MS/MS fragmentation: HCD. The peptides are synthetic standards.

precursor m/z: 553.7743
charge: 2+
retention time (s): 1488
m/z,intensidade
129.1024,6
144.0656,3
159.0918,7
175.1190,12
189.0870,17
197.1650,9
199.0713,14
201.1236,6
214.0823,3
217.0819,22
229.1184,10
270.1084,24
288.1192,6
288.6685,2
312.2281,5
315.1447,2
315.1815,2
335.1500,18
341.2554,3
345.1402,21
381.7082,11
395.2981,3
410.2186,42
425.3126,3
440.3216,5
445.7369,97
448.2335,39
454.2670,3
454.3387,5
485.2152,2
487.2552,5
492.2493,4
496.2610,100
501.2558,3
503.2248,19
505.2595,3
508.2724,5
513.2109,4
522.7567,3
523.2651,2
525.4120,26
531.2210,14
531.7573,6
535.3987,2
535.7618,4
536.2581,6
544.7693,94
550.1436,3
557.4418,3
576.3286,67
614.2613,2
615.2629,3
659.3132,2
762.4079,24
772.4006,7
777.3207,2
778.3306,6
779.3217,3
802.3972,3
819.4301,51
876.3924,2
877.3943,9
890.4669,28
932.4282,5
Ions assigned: y1 = 175.1190 | y2 = 335.1500 | y3 = 448.2335 | y4 = 576.3286 | y4^2 = 288.6685 | y5 = 762.4079 | y5^2 = 381.7082 | y6 = 819.4301 | y6^2 = 410.2186 | y7 = 890.4669 | y7^2 = 445.7369 | y8^2 = 496.2610 | b2 = 217.0819 | b3 = 288.1192 | b4 = 345.1402 | b5 = 531.2210 | b6 = 659.3132 | b7 = 772.4006 | b8 = 932.4282 | y6-NH3 = 802.3972 | y8-H2O^2 = 487.2552 | b2-H2O = 199.0713 | b3-H2O = 270.1084 | b5-H2O = 513.2109 | a2 = 189.0870 | a5 = 503.2248 | prec-H2O^2 = 544.7693 | AGW internal = 315.1447 | WK internal = 315.1815 | Imm-W = 159.0918
Best match: DTAGWKIC(+57.02)R
Probability: 99%
PTMs: carbamidomethylation on C8
Elemental formula: C47H75N15O14S
Calculated monoisotopic mass: 1105.5339 Da
Matched intensity: 82%
Measured neutral mass: 1105.534 Da